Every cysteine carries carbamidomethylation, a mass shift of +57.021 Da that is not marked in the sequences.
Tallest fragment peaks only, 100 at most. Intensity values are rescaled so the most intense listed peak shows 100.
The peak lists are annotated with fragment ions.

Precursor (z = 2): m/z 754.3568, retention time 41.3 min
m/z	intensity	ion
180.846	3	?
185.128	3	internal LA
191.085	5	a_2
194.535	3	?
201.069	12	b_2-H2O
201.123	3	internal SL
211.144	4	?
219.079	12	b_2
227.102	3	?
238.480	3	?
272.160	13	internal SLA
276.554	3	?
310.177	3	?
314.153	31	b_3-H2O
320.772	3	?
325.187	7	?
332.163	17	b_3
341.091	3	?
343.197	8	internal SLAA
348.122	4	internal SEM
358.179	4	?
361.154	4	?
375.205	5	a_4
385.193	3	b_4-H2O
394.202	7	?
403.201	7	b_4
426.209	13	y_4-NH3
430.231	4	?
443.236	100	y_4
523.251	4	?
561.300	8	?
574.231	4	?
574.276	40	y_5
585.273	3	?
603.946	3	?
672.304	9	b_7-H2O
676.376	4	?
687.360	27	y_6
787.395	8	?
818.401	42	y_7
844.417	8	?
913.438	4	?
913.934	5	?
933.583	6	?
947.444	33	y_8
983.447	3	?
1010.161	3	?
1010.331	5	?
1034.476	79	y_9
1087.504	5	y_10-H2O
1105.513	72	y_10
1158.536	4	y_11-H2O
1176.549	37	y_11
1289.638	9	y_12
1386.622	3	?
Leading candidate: MSLAASEMLMPGNR [very strong]
Formula: C61H106N18O20S3 | Intensity explained: 83% | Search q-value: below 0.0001 | Protein: chitin synthase (CTHT_0030070, G0S3N9) | Stretches of unproven order: M1-S2, P11-R14

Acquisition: Sample: Thermochaetoides thermophila. Sample conditions: material: purified mitochondrial complex I. The digestion used trypsin. MS instrument: Orbitrap Fusion Lumos | fragmentation: HCD.